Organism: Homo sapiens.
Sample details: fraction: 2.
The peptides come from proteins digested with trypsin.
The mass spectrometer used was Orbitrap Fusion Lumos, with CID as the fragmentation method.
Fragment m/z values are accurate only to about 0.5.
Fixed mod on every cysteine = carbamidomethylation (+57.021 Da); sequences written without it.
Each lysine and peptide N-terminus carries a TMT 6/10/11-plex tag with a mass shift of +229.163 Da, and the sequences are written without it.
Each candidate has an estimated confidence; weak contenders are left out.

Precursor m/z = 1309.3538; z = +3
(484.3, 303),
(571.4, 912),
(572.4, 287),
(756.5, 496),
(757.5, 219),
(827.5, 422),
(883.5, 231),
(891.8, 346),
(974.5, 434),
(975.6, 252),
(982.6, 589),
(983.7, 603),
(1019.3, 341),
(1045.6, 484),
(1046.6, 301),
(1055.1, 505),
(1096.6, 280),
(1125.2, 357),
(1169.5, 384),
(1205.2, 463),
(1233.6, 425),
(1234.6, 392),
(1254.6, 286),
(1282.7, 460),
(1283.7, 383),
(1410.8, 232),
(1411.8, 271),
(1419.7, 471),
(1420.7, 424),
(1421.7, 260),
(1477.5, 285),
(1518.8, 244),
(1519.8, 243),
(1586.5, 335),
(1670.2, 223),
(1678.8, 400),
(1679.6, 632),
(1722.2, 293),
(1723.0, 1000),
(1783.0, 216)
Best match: AQAALQAVNSVQSGNLALAASAAAVDAGMAM(+15.99)AGQSPVLR (0.85); anything else (0.15)
Molecular formula: C162[13C]4H282N49[15N]O55S2
Backbone bonds with an ion: 17 of 38
From protein: Polypyrimidine tract-binding protein 1 (PTBP1, P26599)
Position in protein: 147-185
Taxon: Homo sapiens
Matched peaks: 484.3 = y4, 571.4 = y5, 572.4 = y5 isotope, 756.5 = y7, 757.5 = y7 isotope, 827.5 = y8, 883.5 = b7, 974.5 = y9, 975.6 = y9 isotope, 982.6 = b8, 983.7 = b18++, 1019.3 = b19++, 1045.6 = y10, 1046.6 = y10 isotope, 1096.6 = b9, 1169.5 = b23++, 1233.6 = y12, 1234.6 = y12 isotope, 1254.6 = b25++, 1282.7 = b11, 1283.7 = b11 isotope, 1410.8 = b12, 1419.7 = y14, 1420.7 = y14 isotope, 1518.8 = y15, 1519.8 = y15 isotope, 1678.8 = y35++ or b34++, 1722.2 = b35++